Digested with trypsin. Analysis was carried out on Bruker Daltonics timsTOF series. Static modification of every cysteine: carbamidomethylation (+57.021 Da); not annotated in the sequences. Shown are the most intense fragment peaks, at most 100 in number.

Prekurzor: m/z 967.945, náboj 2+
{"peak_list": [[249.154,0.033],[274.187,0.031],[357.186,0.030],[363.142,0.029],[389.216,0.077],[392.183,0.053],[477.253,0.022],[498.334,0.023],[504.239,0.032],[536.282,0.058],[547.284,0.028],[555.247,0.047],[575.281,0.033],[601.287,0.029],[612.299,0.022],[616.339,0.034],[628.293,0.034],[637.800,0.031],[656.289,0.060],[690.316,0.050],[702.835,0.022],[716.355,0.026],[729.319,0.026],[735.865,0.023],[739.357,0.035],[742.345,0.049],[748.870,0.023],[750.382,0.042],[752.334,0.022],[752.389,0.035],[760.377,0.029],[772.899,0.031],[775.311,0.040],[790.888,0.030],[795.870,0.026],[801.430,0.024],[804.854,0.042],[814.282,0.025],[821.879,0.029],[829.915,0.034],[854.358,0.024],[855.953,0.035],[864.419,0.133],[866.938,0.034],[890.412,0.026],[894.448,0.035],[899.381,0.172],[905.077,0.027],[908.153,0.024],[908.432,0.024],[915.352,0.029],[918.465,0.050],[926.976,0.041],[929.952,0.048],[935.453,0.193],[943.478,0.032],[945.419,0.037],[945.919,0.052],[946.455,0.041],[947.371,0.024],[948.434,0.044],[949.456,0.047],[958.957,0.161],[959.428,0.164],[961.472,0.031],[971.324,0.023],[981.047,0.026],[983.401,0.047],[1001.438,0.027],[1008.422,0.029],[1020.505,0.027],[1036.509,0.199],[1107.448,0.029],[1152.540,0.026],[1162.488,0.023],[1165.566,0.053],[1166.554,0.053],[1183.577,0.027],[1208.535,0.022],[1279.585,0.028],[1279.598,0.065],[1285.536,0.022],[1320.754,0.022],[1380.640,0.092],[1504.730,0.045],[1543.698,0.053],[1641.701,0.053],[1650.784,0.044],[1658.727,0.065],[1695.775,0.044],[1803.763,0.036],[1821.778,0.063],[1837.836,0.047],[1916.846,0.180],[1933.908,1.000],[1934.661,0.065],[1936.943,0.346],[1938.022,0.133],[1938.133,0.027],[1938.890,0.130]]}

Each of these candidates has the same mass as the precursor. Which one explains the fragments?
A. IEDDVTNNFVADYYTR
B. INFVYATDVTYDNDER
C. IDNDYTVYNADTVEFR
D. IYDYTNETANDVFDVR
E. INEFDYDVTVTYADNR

Chosen: D (IYDYTNETANDVFDVR).

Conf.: 99%
Fragment ions: 274.19 y2, 389.22 y3, 536.28 y4, 750.38 y6, 864.42 y7, 935.45 y8, 1036.51 y9, 1165.57 y10, 1279.59 y11, 1380.64 y12, 1543.70 y13, 1658.73 y14, 1821.78 y15, 392.18 b3, 555.25 b4, 656.29 b5, 899.38 b7, 1641.70 y14-NH3, 1803.76 y15-H2O, 752.33 b6-H2O, 983.40 b8-NH3, 628.29 a5, 959.43 parent-NH3++